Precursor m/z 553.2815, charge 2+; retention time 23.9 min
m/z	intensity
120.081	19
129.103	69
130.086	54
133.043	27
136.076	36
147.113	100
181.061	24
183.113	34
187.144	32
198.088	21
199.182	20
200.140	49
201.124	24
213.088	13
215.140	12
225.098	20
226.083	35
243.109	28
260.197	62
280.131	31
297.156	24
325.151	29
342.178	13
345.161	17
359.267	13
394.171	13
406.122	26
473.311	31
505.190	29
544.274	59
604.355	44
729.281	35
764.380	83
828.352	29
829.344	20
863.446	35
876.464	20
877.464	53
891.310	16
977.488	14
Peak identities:
mz,ion
147.113,y1 +K
260.197,y2 +L
359.267,y3 +V
473.311,y4 +N
604.355,y5 +M
764.380,y6 +C(+57.02)
863.446,y7 +V
977.488,y8 +N
243.109,b2 +QN
342.178,b3 +V
129.103,y1-H2O
130.086,y1-NH3
225.098,b2-H2O
226.083,b2-NH3
325.151,b3-NH3
729.281,b6-H2O
828.352,b7-H2O
829.344,b7-NH3
544.274,prec-H2O++
345.161,internal MNV
406.122,internal C(+57.02)MN
505.190,internal NVC(+57.02)M
133.043,Imm-C(cam)
Best hit: QNVC(+57.02)MNVLK
Estimated probability: 0.99
Runners-up: none
PTMs: carbamidomethylation on C4 | Elemental formula: C45H80N14O14S2 | Calculated mass: 1104.5420 Da | Mass error: +5.8 ppm | Cleavages seen: 8 of 8 | Neutral mass: 1104.548 Da | Order not fixed by the main ion series: none

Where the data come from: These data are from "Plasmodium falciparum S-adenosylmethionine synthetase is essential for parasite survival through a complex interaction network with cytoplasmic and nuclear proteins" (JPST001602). The digestion used trypsin. Note that fragmentation was by HCD.